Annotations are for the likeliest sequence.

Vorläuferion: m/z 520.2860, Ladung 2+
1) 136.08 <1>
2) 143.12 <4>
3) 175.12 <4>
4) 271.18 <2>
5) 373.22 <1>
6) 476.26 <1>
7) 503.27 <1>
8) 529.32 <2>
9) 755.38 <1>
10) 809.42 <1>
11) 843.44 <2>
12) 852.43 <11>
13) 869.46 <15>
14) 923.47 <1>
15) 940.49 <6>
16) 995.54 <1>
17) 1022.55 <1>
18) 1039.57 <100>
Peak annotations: 175.12 y1; 843.44 y8; 923.47 y9-NH3; 940.49 y9; 1039.57 prec
Peptide: VPGNQAAVQR, probability 0.90; GIPNERPTR, probability 0.05
Different peptides fit this precursor.
Modifications: none | Bonds covered: 3 of 9 | Order not fixed by the main ion series: G3-Q9

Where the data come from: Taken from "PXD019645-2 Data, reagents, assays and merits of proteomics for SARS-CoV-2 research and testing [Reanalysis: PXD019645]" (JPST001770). Peptides were generated by digestion with trypsin. Measured on Orbitrap Fusion Lumos.